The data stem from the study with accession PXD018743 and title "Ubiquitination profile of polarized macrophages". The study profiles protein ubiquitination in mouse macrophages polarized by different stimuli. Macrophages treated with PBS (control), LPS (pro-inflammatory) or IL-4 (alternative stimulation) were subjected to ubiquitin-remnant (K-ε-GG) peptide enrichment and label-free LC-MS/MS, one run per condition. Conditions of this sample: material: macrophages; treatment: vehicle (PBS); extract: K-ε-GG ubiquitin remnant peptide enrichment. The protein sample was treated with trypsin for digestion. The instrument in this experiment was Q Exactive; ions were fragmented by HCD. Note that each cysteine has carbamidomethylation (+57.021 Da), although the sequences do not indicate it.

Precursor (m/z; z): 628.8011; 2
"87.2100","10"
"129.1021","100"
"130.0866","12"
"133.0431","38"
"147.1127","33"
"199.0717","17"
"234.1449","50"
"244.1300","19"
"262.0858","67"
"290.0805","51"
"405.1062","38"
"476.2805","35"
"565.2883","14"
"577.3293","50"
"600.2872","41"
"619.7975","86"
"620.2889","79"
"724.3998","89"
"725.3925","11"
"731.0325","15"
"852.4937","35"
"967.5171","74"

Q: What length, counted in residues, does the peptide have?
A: 9 residues long.

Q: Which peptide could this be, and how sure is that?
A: CEDKFTK[+114.0429]SK
Estimated probability: 99%
Other possibilities: none in contention

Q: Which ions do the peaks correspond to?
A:
| m/z | ion |
|---|---|
| 129.1021 | y1-H2O |
| 130.0866 | y1-NH3 |
| 133.0431 | a1 |
| 147.1127 | y1 |
| 234.1449 | y2 |
| 244.1300 | internal DK |
| 262.0858 | a2 |
| 290.0805 | b2 |
| 405.1062 | b3 |
| 476.2805 | y3 |
| 577.3293 | y4 |
| 619.7975 | p-H2O++ |
| 620.2889 | p-NH3++ |
| 724.3998 | y5 |
| 852.4937 | y6 |
| 967.5171 | y7 |

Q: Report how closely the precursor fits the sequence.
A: Using the theoretical m/z of 628.8006, one obtains an error of +0.8 ppm.

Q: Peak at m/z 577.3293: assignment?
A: It is y4 at m/z 577.3293: the last 4 residues (TKSK), charge 1+.

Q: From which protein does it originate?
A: Eukaryotic translation initiation factor 2 subunit 1 (Eif2s1, Q6ZWX6), residues 98 to 106.

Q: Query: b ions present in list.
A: b2 and b3.